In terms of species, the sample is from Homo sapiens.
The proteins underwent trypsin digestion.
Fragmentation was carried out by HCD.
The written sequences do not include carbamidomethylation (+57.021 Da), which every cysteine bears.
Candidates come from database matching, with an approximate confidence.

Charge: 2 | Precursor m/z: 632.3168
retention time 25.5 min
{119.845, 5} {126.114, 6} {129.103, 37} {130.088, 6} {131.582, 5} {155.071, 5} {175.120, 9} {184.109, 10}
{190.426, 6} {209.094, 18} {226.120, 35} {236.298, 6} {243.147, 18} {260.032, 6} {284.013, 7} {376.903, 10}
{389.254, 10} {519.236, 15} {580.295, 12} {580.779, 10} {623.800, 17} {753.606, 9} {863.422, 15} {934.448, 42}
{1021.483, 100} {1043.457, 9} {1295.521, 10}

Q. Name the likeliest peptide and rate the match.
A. NKSATEEDTIR (firm, 99%)

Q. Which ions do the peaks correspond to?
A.
175.120 → y1
226.120 → b2-NH3
243.147 → b2
389.254 → y3
623.800 → precursor-NH3²⁺
863.422 → y7
934.448 → y8
1021.483 → y9

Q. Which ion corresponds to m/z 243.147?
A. m/z 243.147 is labelled b2, which refers to the first 2 residues (NK), charge 1+.

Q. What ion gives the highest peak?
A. Identity of m/z 1021.483: y9 - the last 9 residues (SATEEDTIR), charge 1+.

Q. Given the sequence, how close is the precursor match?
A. With a calculated m/z of 632.3124, the error comes to +6.9 ppm.

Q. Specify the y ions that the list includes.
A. y1, y3, y7, y8 and y9.